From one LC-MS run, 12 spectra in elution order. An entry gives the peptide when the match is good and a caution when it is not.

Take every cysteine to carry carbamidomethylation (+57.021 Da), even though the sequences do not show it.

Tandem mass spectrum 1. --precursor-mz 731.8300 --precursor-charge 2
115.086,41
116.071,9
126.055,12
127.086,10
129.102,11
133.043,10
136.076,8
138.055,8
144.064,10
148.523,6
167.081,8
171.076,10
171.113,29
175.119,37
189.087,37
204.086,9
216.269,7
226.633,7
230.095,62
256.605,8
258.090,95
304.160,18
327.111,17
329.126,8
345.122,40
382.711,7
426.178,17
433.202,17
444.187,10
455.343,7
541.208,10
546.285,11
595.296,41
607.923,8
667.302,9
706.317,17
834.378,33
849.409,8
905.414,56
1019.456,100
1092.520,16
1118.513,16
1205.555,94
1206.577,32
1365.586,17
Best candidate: PCSVNAQCIEER
Est. probability: 90%
Also possible: none found
PTMs: only the fixed ones
Protein match: Thrombospondin-4 (THBS4, P35443)
Residues whose order the peaks leave open: none
Peak identities: y1 = 175.119; y2 = 304.160; y3 = 433.202; y4 = 546.285; y5 = 706.317; y6 = 834.378; y7 = 905.414; y8 = 1019.456; y10 = 1205.555; y11 = 1365.586; b2 = 258.090; b3 = 345.122; b4 = 444.187; b3-H2O = 327.111; b4-H2O = 426.178; b5-NH3 = 541.208; a2 = 230.095; Imm-C(cam) = 133.043

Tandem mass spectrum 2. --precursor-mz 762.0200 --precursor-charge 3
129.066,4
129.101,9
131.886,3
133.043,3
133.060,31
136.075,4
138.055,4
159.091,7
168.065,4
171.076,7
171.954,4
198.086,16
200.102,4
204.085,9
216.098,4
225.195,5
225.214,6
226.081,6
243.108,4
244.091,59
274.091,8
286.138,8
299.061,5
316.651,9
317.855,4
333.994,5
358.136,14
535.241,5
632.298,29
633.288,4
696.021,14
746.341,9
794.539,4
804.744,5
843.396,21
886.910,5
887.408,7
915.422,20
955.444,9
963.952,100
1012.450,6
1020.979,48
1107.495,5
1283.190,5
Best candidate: N(+0.98)QNPGSPRPGSTGTWNPGSSER
Est. probability: 55%
Also possible: NQ(+0.98)NPGSPRPGSTGTWNPGSSER - 20%; NQNPGSPRPGSTGTWNPGSSER picked at isotope +1 - 5%
Protein match: Fibrinogen alpha chain (FGA, P02671)
Peak identities under the best match: y5 = 535.241; y6 = 632.298; y6 2+ = 316.651; y7 = 746.341; y16 2+ = 843.396; y17 2+ = 886.910; y18 2+ = 915.422; y19 2+ = 963.952; y20 2+ = 1020.979; b2 = 244.091; b3 = 358.136; y19-NH3 2+ = 955.444; y20-NH3 2+ = 1012.450; b2-H2O = 226.081; a2 = 216.098; QN internal = 243.108; Imm-W = 159.091; y17 2+ isotope = 887.408

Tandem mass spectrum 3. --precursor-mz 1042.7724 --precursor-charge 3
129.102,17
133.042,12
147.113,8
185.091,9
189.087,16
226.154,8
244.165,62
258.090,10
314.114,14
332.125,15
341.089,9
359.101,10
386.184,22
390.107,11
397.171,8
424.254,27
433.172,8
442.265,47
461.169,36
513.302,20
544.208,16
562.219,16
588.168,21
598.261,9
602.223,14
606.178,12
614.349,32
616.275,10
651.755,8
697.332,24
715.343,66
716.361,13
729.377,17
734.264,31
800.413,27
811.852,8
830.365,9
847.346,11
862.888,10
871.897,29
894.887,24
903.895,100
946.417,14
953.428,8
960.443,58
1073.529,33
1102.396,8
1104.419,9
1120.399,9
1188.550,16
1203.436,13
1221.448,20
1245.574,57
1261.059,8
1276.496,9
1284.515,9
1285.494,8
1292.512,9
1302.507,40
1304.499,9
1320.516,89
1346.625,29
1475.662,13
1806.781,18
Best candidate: ESCNDPCKETVPSM(+15.99)ETGDLCADTAPTPK
Est. probability: 99%
Also possible: none found
PTMs: oxidation on M14
Protein match: Pappalysin-2 (PAPPA2, Q9BXP8)
Residues whose order the peaks leave open: E1-D5, P6-E9, P12-S13, P25-T26
Peak identities: y1 = 147.113; y2 = 244.165; y4 = 442.265; y5 = 513.302; y6 = 614.349; y7 = 729.377; y8 = 800.413; y9 = 960.443; y10 = 1073.529; y11 = 1188.550; y12 = 1245.574; y13 = 1346.625; y14 = 1475.662; y15 2+ = 811.852; y17 = 1806.781; y17 2+ = 903.895; y18 2+ = 953.428; y23 2+ = 1261.059; b5 = 606.178; b9 = 1120.399; b10 = 1221.448; b11 = 1320.516; y1-H2O = 129.102; y2-H2O = 226.154; y4-H2O = 424.254; y17-CH4SO 2+ = 871.897; y17-H2O 2+ = 894.887; b3-H2O = 359.101; b5-H2O = 588.168; b9-H2O = 1102.396; b10-H2O = 1203.436; b10-H2O 2+ = 602.223; b11-H2O = 1302.507; b11-H2O 2+ = 651.755; a2 = 189.087; PS internal = 185.091; PC internal = 258.090; PSM(+15.99)-H2O internal = 314.114; PSM(+15.99) internal = 332.125; PCK internal = 386.184; CND internal = 390.107; PSM(+15.99)E internal = 461.169; PSM(+15.99)ET internal = 562.219; PCKET internal = 616.275; PCKETV internal = 715.343; Imm-C(cam) = 133.042

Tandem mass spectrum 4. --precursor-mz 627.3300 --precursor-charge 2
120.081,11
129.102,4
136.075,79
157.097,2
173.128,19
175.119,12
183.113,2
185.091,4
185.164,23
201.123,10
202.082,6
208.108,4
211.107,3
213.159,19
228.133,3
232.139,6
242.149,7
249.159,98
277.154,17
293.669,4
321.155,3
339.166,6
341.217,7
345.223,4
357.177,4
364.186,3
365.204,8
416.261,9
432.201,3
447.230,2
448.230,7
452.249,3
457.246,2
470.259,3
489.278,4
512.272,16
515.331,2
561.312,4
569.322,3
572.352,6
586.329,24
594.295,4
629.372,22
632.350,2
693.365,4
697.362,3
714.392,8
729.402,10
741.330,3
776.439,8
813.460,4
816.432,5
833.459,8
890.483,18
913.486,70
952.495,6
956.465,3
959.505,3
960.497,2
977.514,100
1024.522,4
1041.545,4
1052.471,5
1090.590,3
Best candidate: YISGGFGGVALGR
Est. probability: 90%
Also possible: none found
PTMs: none
Protein match: Multiple epidermal growth factor-like domains protein 8 (MEGF8, Q7Z7M0)
Residues whose order the peaks leave open: none
Peak identities: y1 = 175.119; y2 = 232.139; y3 = 345.223; y4 = 416.261; y5 = 515.331; y6 = 572.352; y7 = 629.372; y8 = 776.439; y9 = 833.459; y10 = 890.483; y11 = 977.514; y12 = 1090.590; b2 = 277.154; b3 = 364.186; y9-NH3 = 816.432; y11-H2O = 959.505; y11-NH3 = 960.497; a2 = 249.159; GV-CO internal = 129.102; GV internal = 157.097; IS-CO internal = 173.128; IS-H2O internal = 183.113; IS internal = 201.123; SGG internal = 202.082; GVA internal = 228.133; ALG internal = 242.149; GVAL internal = 341.217; Imm-F = 120.081; Imm-Y = 136.075

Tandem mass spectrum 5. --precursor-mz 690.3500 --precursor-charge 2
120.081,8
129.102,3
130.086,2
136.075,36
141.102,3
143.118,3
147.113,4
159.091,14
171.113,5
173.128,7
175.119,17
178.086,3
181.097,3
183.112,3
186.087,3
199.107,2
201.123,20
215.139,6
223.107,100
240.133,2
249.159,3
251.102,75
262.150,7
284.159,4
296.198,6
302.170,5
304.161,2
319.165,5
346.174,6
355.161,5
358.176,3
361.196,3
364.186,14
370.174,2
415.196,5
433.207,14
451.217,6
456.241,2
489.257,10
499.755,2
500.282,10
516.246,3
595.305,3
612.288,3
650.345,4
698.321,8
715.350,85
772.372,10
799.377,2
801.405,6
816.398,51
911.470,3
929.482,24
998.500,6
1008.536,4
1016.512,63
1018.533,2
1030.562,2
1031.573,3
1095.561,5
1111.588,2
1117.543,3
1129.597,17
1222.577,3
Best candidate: SYLSLTPEQWR
Est. probability: 99%
Also possible: none found
PTMs: none
Protein match: Immunoglobulin lambda-like polypeptide 1 (IGLL1, P15814)
Residues whose order the peaks leave open: S1-Y2, P7-E8
Peak identities: y1 = 175.119; y2 = 361.196; y3 = 489.257; y5 = 715.350; y5 2+ = 358.176; y6 = 816.398; y7 = 929.482; y8 = 1016.512; y9 = 1129.597; b2 = 251.102; b3 = 364.186; b4 = 451.217; y5-NH3 = 698.321; y6-NH3 = 799.377; y7-H2O = 911.470; y7-H2O 2+ = 456.241; y8-H2O = 998.500; y8-H2O 2+ = 499.755; y9-H2O = 1111.588; b3-H2O = 346.174; b4-H2O = 433.207; a2 = 223.107; TP-CO internal = 171.113; LS-CO internal = 173.128; TP-H2O internal = 181.097; LS-H2O internal = 183.112; TP internal = 199.107; LS internal = 201.123; LT internal = 215.139; SLT-H2O internal = 284.159; SLT internal = 302.170; PEQ internal = 355.161; Imm-Y = 136.075; Imm-W = 159.091

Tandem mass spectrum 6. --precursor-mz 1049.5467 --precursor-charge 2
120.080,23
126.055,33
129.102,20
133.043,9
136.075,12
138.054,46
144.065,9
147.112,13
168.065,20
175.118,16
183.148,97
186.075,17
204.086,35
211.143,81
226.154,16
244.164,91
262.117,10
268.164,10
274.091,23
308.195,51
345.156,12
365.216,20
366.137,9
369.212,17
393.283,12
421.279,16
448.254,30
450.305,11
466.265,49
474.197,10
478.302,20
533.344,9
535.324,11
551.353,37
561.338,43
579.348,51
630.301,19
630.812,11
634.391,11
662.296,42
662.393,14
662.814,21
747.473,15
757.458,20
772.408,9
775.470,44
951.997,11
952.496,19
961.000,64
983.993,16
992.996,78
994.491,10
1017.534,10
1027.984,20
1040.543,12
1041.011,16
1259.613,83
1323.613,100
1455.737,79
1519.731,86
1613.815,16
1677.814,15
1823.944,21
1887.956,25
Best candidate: LPPLGTPVPPALYCQATM(+15.99)R
Est. probability: 90%
Also possible: none found
PTMs: oxidation on M18
Protein match: Mucosal addressin cell adhesion molecule 1 (MADCAM1, Q13477)
Residues whose order the peaks leave open: P7-V8, P9-M18
Peak identities: y1 = 175.118; y11 = 1323.613; y13 = 1519.731; y15 = 1677.814; y18 2+ = 992.996; b2 = 211.143; b3 = 308.195; b4 = 421.279; b5 = 478.302; b6 = 579.348; b8 = 775.470; y11-CH4SO = 1259.613; y13-CH4SO = 1455.737; y15-CH4SO = 1613.815; y17-CH4SO = 1823.944; y18-CH4SO 2+ = 961.000; y18-H2O 2+ = 983.993; b6-H2O = 561.338; b8-H2O = 757.458; a2 = 183.148; a4 = 393.283; a5 = 450.305; a6 = 551.353; a8 = 747.473; precursor-H2O 2+ = 1040.543; PLG internal = 268.164; PPLG internal = 365.216; PLGT internal = 369.212; PPLGT internal = 466.265; Imm-C(cam) = 133.043; Imm-Y = 136.075

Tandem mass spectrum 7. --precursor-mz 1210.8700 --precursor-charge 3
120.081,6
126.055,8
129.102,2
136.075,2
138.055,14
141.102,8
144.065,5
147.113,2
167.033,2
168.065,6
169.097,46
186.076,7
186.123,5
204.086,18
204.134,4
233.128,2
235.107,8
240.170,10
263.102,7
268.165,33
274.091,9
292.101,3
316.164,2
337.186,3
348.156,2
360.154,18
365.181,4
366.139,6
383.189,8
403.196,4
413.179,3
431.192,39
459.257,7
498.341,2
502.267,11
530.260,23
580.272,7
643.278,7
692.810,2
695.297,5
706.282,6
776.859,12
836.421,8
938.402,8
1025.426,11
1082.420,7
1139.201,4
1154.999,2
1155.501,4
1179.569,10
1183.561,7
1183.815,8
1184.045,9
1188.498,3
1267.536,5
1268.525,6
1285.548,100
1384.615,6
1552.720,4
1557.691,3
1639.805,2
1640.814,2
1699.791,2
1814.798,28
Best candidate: VSAGTSSTCGSYFNPGSRDFPAVPYSGWDFNDGK
Est. probability: 90%
Also possible: none found
PTMs: only the fixed ones
Residues whose order the peaks leave open: V1-R18, P21-A22, G27-W28, F30-D32
Peak identities: y1 = 147.113; y2 = 204.134; y5 = 580.272; y6 = 695.297; y6 2+ = 348.156; y8 = 938.402; y9 = 1025.426; y10 = 1188.498; y11 = 1285.548; y11 2+ = 643.278; y12 = 1384.615; y12 2+ = 692.810; y14 = 1552.720; y14 2+ = 776.859; y15 = 1699.791; y16 = 1814.798; y1-H2O = 129.102; y2-H2O = 186.123; y11-H2O = 1267.536; y11-NH3 = 1268.525; y21-NH3 2+ = 1154.999; b2-H2O = 169.097; DF-CO internal = 235.107; DF internal = 263.102; PAV internal = 268.165; FPA internal = 316.164; DFP internal = 360.154; DFPA internal = 431.192; PYSGWD internal = 706.282; Imm-F = 120.081; Imm-Y = 136.075; y21-NH3 2+ isotope = 1155.501

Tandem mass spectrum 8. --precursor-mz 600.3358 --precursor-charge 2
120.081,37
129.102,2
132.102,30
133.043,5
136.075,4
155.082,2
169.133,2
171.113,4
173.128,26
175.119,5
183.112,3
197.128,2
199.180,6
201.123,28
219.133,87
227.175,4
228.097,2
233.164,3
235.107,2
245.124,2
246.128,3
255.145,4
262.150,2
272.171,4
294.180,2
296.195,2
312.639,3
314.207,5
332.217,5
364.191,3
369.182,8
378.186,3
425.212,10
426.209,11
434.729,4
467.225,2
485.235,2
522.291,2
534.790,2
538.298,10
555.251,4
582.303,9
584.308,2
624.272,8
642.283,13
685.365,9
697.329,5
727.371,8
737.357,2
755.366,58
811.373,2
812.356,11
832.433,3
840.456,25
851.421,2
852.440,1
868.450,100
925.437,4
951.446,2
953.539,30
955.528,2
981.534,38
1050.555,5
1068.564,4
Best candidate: MSLLLSFYLL
Est. probability: 35%
Also possible: GPDRELRTVR picked at isotope +1 - 5%
Peak identities under the best match: y1 = 132.102; b9 = 1068.564; y2-H2O = 227.175; b9-H2O = 1050.555; Imm-F = 120.081; Imm-Y = 136.075

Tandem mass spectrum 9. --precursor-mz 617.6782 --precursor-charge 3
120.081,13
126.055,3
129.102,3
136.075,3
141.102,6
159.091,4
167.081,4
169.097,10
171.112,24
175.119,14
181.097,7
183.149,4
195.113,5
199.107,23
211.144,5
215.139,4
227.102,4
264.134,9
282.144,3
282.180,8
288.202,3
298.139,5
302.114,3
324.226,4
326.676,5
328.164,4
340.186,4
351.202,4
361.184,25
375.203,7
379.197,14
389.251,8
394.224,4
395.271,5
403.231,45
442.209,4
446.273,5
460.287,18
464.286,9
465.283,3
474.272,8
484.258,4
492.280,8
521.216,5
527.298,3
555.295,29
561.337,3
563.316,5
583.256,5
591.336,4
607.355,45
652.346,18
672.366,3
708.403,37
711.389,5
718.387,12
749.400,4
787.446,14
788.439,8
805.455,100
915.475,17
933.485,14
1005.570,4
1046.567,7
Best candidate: APIICPPPSIPTFATLR
Est. probability: 98%
Also possible: none found
PTMs: only the fixed ones
Protein match: Beta-2-glycoprotein 1 (APOH, P02749)
Residues whose order the peaks leave open: A1-P2, I4-C5
Peak identities: y1 = 175.119; y2 = 288.202; y3 = 389.251; y4 = 460.287; y5 = 607.355; y6 = 708.403; y7 = 805.455; y7 2+ = 403.231; y9 = 1005.570; b2 = 169.097; b3 = 282.180; b5 = 555.295; b6 = 652.346; b7 = 749.400; b9 = 933.485; b10 = 1046.567; y7-H2O = 787.446; y7-H2O 2+ = 394.224; y11-H2O 2+ = 591.336; b9-H2O = 915.475; a2 = 141.102; a5 = 527.298; PT-CO internal = 171.112; PT-H2O internal = 181.097; PI-CO internal = 183.149; PP internal = 195.113; PT internal = 199.107; PI internal = 211.144; TL internal = 215.139; PPS-H2O internal = 264.134; PPS internal = 282.144; PII internal = 324.226; PPPS internal = 379.197; PIIC internal = 484.258; PPPSI internal = 492.280; Imm-F = 120.081

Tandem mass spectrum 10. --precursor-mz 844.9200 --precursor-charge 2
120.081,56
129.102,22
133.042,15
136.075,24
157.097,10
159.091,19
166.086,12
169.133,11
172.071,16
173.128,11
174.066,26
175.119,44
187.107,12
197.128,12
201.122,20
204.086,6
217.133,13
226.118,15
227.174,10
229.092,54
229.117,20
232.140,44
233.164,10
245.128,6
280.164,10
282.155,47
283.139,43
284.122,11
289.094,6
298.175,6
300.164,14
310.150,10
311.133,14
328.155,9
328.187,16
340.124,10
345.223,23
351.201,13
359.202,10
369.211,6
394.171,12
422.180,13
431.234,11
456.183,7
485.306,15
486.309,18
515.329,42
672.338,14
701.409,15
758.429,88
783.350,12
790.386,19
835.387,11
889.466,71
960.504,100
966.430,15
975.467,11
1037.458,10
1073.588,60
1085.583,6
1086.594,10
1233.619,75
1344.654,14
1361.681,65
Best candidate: GNGVQCLAMGWGLLGR
Est. probability: 99%
Also possible: none found
PTMs: only the fixed ones
Protein match: Neutrophil elastase (ELANE, P08246)
Residues whose order the peaks leave open: G1-N2, G12-L13
Peak identities: y1 = 175.119; y2 = 232.140; y3 = 345.223; y5 = 515.329; y6 = 701.409; y7 = 758.429; y8 = 889.466; y9 = 960.504; y10 = 1073.588; y11 = 1233.619; y12 = 1361.681; b2 = 172.071; b3 = 229.092; y12-NH3 = 1344.654; b4-H2O = 310.150; b4-NH3 = 311.133; b8-NH3 = 783.350; GV-CO internal = 129.102; GV internal = 157.097; LL internal = 227.174; QC internal = 289.094; Imm-C(cam) = 133.042; Imm-W = 159.091

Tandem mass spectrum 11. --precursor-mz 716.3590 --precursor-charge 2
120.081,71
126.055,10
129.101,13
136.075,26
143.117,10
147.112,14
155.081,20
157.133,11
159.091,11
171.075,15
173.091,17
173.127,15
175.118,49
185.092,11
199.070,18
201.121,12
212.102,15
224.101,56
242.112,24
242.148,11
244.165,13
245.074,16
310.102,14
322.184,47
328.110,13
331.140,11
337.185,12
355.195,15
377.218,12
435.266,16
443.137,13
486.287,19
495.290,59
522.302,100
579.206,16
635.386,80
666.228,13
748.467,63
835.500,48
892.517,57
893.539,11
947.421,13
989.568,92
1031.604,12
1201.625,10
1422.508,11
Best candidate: (-17.03)-QSEDPGSLLSLFR
Est. probability: 99%
Also possible: none found
PTMs: cyclisation to pyroglutamate on the N-terminus
Protein match: Amino acid transporter heavy chain SLC3A2 (SLC3A2, P08195)
Residues whose order the peaks leave open: Q1-S2
Peak identities: y1 = 175.118; y2 = 322.184; y3 = 435.266; y4 = 522.302; y5 = 635.386; y6 = 748.467; y7 = 835.500; y8 = 892.517; y9 = 989.568; y9 2+ = 495.290; b2 = 199.070; b3 = 328.110; b4 = 443.137; y9-H2O 2+ = 486.287; b3-H2O = 310.102; b6-H2O = 579.206; b7-H2O = 666.228; a2 = 171.075; PG internal = 155.081; SL-CO internal = 173.127; SL internal = 201.121; PGS-H2O internal = 224.101; PGS internal = 242.112; ED internal = 245.074; PGSL internal = 355.195; Imm-F = 120.081

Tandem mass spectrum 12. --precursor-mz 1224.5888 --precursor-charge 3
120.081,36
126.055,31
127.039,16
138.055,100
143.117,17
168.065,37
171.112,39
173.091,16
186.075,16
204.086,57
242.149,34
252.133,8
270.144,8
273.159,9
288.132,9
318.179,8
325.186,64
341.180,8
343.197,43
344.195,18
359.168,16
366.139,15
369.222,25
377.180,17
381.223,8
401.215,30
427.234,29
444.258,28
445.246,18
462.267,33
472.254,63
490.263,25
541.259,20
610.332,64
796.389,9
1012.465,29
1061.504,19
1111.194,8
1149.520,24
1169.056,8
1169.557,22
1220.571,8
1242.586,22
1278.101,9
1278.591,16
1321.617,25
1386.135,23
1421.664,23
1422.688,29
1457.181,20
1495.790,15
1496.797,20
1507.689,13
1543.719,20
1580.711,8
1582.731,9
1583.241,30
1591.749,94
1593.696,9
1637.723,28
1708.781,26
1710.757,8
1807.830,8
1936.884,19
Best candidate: GLATFPATAAESAFSTLVEVAGTCVAHSEGEPGSPPR
Est. probability: 99%
Also possible: none found
PTMs: only the fixed ones
Protein match: Ephrin type-A receptor 10 (EPHA10, Q5JZY3)
Residues whose order the peaks leave open: G1-L2, P6-A7, T16-V18, T23-V25, S28-E29, G30-E31, P32-S34, P35-R37
Peak identities: y3 = 369.222; y6 = 610.332; y8 = 796.389; y10 = 1012.465; y11 = 1149.520; y12 = 1220.571; y15 = 1580.711; y16 = 1637.723; y17 = 1708.781; y18 = 1807.830; y19 = 1936.884; y23 2+ = 1169.056; y24 2+ = 1242.586; y25 2+ = 1278.101; y26 2+ = 1321.617; y27 2+ = 1386.135; y28 2+ = 1421.664; y29 2+ = 1457.181; y30 2+ = 1507.689; y32 2+ = 1591.749; b2 = 171.112; b3 = 242.149; b4 = 343.197; b5 = 490.263; b15 = 1422.688; y32-H2O 2+ = 1582.731; y32-NH3 2+ = 1583.241; b4-H2O = 325.186; b5-H2O = 472.254; a2 = 143.117; a5 = 462.267; AT internal = 173.091; PAT-H2O internal = 252.133; PAT internal = 270.144; PATA internal = 341.180; PATAAE internal = 541.259; Imm-F = 120.081; y23 2+ isotope = 1169.557

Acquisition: Source organism: Homo sapiens. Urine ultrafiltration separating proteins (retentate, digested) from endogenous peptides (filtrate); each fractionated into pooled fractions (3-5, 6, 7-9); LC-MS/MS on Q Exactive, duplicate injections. Fragmentation used: HCD.